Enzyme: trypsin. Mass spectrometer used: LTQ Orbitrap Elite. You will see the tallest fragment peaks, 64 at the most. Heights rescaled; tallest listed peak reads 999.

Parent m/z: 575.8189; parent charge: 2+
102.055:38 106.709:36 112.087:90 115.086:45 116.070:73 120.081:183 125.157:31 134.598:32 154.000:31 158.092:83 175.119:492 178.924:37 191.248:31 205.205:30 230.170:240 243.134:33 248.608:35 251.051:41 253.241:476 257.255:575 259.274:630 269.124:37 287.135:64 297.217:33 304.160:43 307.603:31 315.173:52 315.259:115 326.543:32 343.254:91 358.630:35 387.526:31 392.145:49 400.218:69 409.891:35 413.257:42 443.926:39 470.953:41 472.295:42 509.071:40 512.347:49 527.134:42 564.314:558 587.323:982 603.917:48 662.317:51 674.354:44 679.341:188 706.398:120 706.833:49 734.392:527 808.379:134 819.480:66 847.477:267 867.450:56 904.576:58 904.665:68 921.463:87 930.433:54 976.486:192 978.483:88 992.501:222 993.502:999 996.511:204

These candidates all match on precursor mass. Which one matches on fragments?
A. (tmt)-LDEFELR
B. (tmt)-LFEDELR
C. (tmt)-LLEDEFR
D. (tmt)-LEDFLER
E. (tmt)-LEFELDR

D. b and y ions that find a matching peak: 6 for A, 4 for B, 3 for C, 10 for D and 5 for E.

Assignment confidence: 0.99
Annotated peaks:
immonium E 102.055
immonium R-NH3 112.087
immonium F 120.081
y1-NH3 158.092
y1 175.119
tag ion 230.170
int(LE) 243.134
y2-NH3 287.135
y2 304.160
a1 315.259
b1 343.254
int(EDF) 392.145
y3-NH3 400.218
b2 472.295
y4 564.314
b3 587.323
y5-NH3 662.317
y5 679.341
a4 706.398
b4 734.392
y6 808.379
a5 819.480
b5 847.477